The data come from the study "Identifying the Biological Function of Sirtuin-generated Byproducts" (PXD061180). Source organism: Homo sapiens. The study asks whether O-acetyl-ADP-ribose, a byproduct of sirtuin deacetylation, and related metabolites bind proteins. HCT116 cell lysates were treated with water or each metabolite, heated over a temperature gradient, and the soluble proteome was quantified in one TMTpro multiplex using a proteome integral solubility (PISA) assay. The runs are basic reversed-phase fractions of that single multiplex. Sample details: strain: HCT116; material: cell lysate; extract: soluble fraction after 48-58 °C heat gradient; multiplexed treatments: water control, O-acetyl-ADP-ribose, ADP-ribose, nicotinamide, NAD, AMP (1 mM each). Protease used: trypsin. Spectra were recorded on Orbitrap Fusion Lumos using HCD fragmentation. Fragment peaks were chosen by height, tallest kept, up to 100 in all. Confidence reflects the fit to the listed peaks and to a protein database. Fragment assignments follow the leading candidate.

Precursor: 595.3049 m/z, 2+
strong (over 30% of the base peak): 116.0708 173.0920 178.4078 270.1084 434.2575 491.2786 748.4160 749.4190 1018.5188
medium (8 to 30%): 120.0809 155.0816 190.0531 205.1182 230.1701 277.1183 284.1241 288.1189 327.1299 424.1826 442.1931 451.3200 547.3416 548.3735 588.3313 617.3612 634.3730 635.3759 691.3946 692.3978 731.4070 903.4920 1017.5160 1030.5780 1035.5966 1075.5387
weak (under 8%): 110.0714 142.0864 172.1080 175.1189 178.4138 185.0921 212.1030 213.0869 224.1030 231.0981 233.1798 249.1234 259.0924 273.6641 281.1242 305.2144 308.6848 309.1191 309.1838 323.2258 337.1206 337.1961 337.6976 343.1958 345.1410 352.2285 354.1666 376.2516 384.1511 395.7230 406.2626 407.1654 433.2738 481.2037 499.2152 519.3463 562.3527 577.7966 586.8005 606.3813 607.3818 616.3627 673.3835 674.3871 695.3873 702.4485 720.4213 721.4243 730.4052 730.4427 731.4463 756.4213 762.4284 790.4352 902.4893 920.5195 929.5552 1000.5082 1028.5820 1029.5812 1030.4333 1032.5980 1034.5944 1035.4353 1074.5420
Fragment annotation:
116.07	y1 +P
173.09	y2 +G
288.12	y3 +D
345.14	y4 +G
442.19	y5 +P
499.22	y6 +G
434.26	b1 +[TMTpro]-E
547.34	b2 +L
634.37	b3 +S
691.39	b4 +G
748.42	b5 +G
902.49	b7 +PG
1017.52	b8 +D
1074.54	b9 +G
155.08	y2-18
270.11	y3-18
327.13	y4-18
424.18	y5-18
481.20	y6-18
616.36	b3-18
673.38	b4-18
730.41	b5-18
406.26	a1
519.35	a2
606.38	a3
720.42	a5
212.10	internal-GGP
305.21	cleaved tag
Proposed sequence: [TMTpro]-ELSGGPGDGP
Certainty: 99%
Modified residues: a TMTpro tag on the N-terminus
Formula: C44[13C]7H81N11[15N]2O19
Theoretical neutral mass: 1188.5947 Da
Error: +0.4 ppm
Explained intensity: 43%
Cleavages seen: 9 of 9
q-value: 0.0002
From protein: Transcription intermediary factor 1-beta (TRIM28, Q13263)
Protein's organism: Homo sapiens
Specificity: one end was not made by the enzyme
Stretches of unproven order: none